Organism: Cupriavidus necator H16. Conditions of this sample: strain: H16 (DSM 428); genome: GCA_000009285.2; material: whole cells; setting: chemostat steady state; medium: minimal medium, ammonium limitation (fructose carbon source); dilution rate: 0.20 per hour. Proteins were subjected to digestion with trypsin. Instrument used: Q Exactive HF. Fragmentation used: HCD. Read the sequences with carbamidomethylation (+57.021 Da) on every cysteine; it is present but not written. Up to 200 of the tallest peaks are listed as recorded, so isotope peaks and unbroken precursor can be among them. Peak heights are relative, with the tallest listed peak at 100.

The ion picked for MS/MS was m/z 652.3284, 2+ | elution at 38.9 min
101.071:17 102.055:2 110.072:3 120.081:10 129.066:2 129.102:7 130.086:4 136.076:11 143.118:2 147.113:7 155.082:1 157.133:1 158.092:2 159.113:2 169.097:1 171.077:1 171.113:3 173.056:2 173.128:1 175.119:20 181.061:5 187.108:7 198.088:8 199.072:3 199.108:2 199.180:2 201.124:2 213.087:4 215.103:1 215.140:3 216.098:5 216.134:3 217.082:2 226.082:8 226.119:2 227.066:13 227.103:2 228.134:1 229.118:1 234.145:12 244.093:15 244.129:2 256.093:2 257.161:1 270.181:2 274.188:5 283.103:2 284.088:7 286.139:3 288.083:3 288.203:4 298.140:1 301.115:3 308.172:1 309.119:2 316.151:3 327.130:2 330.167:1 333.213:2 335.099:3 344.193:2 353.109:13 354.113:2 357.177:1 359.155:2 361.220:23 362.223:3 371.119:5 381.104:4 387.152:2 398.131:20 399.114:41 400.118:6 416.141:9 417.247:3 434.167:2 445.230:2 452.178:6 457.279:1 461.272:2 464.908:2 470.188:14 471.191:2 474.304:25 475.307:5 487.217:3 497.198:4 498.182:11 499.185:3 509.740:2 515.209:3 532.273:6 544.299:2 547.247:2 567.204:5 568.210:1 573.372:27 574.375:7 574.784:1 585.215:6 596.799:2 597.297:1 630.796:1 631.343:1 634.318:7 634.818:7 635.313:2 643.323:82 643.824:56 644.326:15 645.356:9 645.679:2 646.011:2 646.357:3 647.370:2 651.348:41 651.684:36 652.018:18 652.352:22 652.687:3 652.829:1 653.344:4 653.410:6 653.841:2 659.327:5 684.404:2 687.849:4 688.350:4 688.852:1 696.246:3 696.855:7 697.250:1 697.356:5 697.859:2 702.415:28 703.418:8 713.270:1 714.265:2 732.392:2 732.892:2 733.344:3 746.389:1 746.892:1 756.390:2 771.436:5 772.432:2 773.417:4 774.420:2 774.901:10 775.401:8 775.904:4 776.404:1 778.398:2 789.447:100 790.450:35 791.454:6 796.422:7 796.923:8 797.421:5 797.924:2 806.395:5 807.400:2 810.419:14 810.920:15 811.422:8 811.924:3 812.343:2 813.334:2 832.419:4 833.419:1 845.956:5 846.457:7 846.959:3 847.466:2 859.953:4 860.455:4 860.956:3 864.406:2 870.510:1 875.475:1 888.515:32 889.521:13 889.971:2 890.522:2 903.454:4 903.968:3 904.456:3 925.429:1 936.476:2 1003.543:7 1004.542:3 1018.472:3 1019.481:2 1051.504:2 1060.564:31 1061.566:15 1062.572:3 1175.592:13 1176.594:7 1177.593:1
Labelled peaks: 175.12: y1 +R, 274.19: y2 +V, 361.22: y3 +S, 474.30: y4 +L, 573.37: y5 +V, 702.42: y6 +E, 789.45: y7 +S, 888.52: y8 +V, 1003.54: y9 +D, 1060.56: y10 +G, 1175.59: y11 +D, 244.09: b2 +QD, 301.12: b3 +G, 416.14: b4 +D, 515.21: b5 +V, 158.09: y1-NH3, 257.16: y2-NH3, 344.19: y3-NH3, 457.28: y4-NH3, 684.40: y6-H2O, 771.44: y7-H2O, 870.51: y8-H2O, 226.08: b2-H2O, 227.07: b2-NH3, 283.10: b3-H2O, 284.09: b3-NH3, 398.13: b4-H2O, 399.11: b4-NH3, 497.20: b5-H2O, 498.18: b5-NH3, 585.22: b6-NH3, 713.27: b7-H2O, 714.27: b7-NH3, 812.34: b8-H2O, 813.33: b8-NH3, 925.43: b9-H2O, 101.07: a1, 216.10: a2, 487.22: a5, 643.32: p-H2O++, 159.11: int. VS-CO, 169.10: int. VS-H2O, 173.06: int. DG, 173.13: int. LS-CO, 187.11: int. VS, 199.07: int. SE-H2O, 201.12: int. LS, 215.10: int. DV, 217.08: int. SE, 229.12: int. EV, 288.08: int. DGD, 298.14: int. VSE-H2O, 316.15: int. VSE, 359.16: int. GDVS, 387.15: int. DGDV, 102.06: Imm-E, 362.22: y3 13C, 400.12: b4-NH3 13C, 475.31: y4 13C, 499.19: b5-NH3 13C, 574.38: y5 13C, 643.82: p-H2O++ 13C, 644.33: p-H2O++ 13C2, 703.42: y6 13C, 790.45: y7 13C, 791.45: y7 13C2, 889.52: y8 13C, 890.52: y8 13C2, 1004.54: y9 13C, 1061.57: y10 13C, 1062.57: y10 13C2, 1176.59: y11 13C, 1177.59: y11 13C2
Top hit: QDGDVSEVLSVR (prob. 0.99)
Formula: C53H90N16O22; Theoretical neutral mass: 1302.6416 Da; Precursor error: +0.5 ppm; Matched intensity: 59%; Bond coverage: 11 of 11; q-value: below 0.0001; Protein: Sulfate adenylyltransferase subunit 2 (cysD, Q0K7E9); Taxon: Cupriavidus necator; Stretches of unproven order: none